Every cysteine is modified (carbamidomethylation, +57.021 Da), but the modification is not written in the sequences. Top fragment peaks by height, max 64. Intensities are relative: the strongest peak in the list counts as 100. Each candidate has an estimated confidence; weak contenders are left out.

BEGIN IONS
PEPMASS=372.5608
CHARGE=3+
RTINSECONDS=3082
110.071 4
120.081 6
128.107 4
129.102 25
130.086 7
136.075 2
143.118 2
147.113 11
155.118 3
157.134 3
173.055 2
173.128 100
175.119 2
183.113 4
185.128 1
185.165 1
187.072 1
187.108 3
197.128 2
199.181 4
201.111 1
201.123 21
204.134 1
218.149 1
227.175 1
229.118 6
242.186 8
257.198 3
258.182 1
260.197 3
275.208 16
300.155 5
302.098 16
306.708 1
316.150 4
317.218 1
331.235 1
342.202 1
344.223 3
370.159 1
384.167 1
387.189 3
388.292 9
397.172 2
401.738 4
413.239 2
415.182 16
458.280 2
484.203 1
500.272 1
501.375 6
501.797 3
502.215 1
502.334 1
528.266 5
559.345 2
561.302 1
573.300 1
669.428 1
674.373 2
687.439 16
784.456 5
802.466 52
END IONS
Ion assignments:
- 147.113: y1
- 275.208: y2
- 388.292: y3
- 501.375: y4
- 687.439: y6
- 344.223: y6++
- 802.466: y7
- 401.738: y7++
- 458.280: y8++
- 501.797: y9++
- 201.123: b2
- 129.102: y1-H2O
- 130.086: y1-NH3
- 257.198: y2-H2O
- 258.182: y2-NH3
- 306.708: y5-H2O++
- 669.428: y6-H2O
- 784.456: y7-H2O
- 183.113: b2-H2O
- 173.128: a2
- 173.055: DG internal
- 187.072: GE internal
- 199.181: II-CO internal
- 227.175: II internal
- 229.118: ID internal
- 242.186: IK internal
- 300.155: GEI internal
- 302.098: DGE internal
- 316.150: SID internal
- 413.239: GEII internal
- 415.182: IDGE internal
Possible identities:
1. ISIDGEIIKK (99%)
Error: +0.7 ppm
Share of listed intensity explained: 84%
Bonds covered: 8 of 9
Neutral mass: 1114.661 Da
Residues the ladder does not order: G5-E6

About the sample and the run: Proteolysis was carried out with trypsin. Fragment spectra were generated by HCD and measured on Orbitrap Exploris 480.